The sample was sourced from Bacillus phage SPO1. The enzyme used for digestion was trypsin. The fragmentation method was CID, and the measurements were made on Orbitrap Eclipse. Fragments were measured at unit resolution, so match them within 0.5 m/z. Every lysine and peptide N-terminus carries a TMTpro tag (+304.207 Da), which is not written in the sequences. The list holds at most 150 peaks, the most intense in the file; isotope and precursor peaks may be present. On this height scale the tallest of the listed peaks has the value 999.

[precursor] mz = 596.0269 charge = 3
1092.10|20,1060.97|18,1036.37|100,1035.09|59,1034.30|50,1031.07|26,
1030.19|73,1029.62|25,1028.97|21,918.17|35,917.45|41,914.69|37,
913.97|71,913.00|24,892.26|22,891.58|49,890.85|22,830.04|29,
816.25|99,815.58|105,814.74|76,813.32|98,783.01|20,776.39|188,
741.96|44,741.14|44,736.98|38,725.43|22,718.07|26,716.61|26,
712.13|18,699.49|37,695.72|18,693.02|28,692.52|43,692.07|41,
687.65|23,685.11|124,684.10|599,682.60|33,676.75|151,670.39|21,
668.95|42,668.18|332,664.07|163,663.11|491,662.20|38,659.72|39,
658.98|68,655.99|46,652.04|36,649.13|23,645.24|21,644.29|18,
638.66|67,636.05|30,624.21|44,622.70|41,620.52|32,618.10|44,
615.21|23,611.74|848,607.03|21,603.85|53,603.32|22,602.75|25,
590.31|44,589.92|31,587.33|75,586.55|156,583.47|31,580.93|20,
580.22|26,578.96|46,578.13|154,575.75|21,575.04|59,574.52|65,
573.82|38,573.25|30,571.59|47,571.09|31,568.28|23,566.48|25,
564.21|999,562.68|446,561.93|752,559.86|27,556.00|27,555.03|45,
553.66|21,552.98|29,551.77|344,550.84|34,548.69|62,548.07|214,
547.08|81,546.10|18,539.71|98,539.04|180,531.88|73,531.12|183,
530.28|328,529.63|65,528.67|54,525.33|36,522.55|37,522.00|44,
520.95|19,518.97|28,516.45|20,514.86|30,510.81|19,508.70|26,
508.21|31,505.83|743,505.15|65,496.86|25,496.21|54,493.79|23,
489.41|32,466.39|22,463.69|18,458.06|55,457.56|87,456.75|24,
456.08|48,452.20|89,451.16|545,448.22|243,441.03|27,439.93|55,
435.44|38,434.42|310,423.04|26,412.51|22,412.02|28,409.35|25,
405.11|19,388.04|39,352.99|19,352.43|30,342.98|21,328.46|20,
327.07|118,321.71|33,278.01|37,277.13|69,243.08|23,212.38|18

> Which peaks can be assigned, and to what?
y1 = 451.16, y2 = 564.21, y3 = 663.11, y4 = 776.39, y7^2 = 551.77, y9^2 = 676.75, b2 = 547.08, b3 = 684.10, b5^2 = 448.22, b6^2 = 505.83, b7^2 = 561.93, b8^2 = 611.74, b9^2 = 668.18, y1 iso1 = 452.20, y3 iso1 = 664.07, b3 iso1 = 685.11

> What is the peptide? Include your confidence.
EIHPNDIVIK
Match confidence: firm, 99%

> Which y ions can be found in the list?
y1, y2, y3, y4, y7 and y9.

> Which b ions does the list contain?
b2, b3, b5, b6, b7, b8 and b9.

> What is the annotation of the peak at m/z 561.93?
At m/z 561.93 the ion is b7^2, which denotes the first 7 residues (EIHPNDI), charge 2+.

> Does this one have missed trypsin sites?
Count: 0.